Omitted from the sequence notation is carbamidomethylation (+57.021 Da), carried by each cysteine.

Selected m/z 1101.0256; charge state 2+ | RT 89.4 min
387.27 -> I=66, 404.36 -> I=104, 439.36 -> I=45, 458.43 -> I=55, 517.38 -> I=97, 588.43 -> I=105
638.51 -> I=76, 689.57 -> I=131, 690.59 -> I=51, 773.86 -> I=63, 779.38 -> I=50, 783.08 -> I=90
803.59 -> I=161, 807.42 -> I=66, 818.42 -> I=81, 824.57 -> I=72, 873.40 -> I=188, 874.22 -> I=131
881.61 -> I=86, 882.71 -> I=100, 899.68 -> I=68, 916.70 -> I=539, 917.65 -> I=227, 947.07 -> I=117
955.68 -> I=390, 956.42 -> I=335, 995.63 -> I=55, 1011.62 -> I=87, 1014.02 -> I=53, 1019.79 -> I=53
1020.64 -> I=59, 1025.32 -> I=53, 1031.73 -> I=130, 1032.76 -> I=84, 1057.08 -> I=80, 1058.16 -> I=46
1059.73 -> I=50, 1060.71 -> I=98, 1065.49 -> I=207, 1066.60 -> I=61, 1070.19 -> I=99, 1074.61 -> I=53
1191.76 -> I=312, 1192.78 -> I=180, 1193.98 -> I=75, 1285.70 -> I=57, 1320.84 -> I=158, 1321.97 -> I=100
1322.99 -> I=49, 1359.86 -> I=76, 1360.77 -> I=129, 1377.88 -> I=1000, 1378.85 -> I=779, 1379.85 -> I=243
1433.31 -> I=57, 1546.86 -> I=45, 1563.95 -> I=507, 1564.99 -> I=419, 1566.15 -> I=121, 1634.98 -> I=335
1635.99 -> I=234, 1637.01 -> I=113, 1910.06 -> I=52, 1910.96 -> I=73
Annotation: [(404.36, "y3+"), (517.38, "y4+"), (588.43, "y5+"), (689.57, "y6+"), (803.59, "y7+"), (916.70, "y8+"), (1031.73, "y9+"), (1191.76, "y10+"), (1320.84, "y11+"), (1377.88, "y12+"), (1563.95, "y13+"), (1634.98, "y14+"), (1910.06, "y16+"), (955.68, "y16++"), (1019.79, "y17++"), (439.36, "b3+"), (638.51, "b5+"), (824.57, "b6+"), (881.61, "b7+"), (1285.70, "b10+"), (387.27, "y3-NH3+"), (899.68, "y8-NH3+"), (1359.86, "y12-H2O+"), (1360.77, "y12-NH3+"), (1546.86, "y13-NH3+"), (807.42, "b6-NH3+"), (690.59, "y6+ isotope"), (917.65, "y8+ isotope"), (1032.76, "y9+ isotope"), (1192.78, "y10+ isotope"), (1321.97, "y11+ isotope"), (1378.85, "y12+ isotope"), (1564.99, "y13+ isotope"), (1635.99, "y14+ isotope"), (1910.96, "y16+ isotope")]
Suggested sequence: YQFQAWGECDLNTALKTR
Confidence in the match: confident
Elemental formula: C97H145N27O30S; Theoretical neutral mass: 2200.0371 Da; Error: -0.2 ppm; Bonds covered: 15 of 17; Protein's organism: Gallus gallus

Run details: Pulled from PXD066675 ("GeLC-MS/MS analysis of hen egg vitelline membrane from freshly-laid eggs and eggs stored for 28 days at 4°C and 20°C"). Sample from Gallus gallus. Conditions of this sample: strain: Lohmann Tradition laying hens; material: egg vitelline membrane; time: 0 days (freshly laid); treatment: none (freshly laid). The proteins were cleaved with trypsin. Instrument | LTQ Orbitrap Velos. Fragment m/z values are accurate only to about 0.5.